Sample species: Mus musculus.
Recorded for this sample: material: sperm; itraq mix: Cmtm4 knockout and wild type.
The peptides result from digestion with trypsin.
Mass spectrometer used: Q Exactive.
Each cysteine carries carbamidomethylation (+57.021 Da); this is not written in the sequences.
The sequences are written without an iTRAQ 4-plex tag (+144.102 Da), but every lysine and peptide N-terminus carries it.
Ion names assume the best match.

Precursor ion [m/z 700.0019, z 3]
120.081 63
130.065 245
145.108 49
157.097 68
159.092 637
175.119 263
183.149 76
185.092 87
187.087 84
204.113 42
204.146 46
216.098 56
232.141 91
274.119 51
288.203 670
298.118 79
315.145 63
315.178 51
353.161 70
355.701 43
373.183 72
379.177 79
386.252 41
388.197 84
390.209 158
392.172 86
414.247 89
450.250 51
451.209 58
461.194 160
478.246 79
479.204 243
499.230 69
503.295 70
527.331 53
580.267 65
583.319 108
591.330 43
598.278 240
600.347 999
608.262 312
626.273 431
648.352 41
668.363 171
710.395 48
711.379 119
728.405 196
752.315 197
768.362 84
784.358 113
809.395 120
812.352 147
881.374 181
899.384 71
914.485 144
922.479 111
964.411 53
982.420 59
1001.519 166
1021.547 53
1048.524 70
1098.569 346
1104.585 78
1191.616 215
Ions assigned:
175.119  y1 +R
390.209  y3 +SQ
503.295  y4 +I
600.347  y5 +P
728.405  y6 +Q
914.485  y7 +W
1001.519  y8 +S
1098.569  y9 +P
232.141  b1 +S
392.172  b2 +C
479.204  b3 +S
626.273  b4 +F
812.352  b5 +W
899.384  b6 +S
373.183  y3-NH3
583.319  y5-NH3
710.395  y6-H2O
711.379  y6-NH3
355.701  y6-H2O^2
461.194  b3-H2O
608.262  b4-H2O
881.374  b6-H2O
982.420  b7-H2O
204.146  a1
451.209  a3
598.278  a4
784.358  a5
157.097  int. PS-CO
185.092  int. PS
216.098  int. SQ
274.119  int. WS
315.145  int. WQ
499.230  int. PSWQ
120.081  immonium F
159.092  immonium W
145.108  intact tag
Ranked matches:
- SCSFWSTPSWQPISQR (confident)
Formula: C91[13C]3H136N25[15N]O27S
Calculated mass: 2096.9860 Da
Error: -1.0 ppm
Intensity explained: 66%
Cleavages seen: 14 of 15
From protein: Membrane-spanning 4-domains, subfamily A, member 14 (Ms4a14, A0A087WSD2)
Precursor neutral mass: 2096.984 Da
Order taken from the database: S14-Q15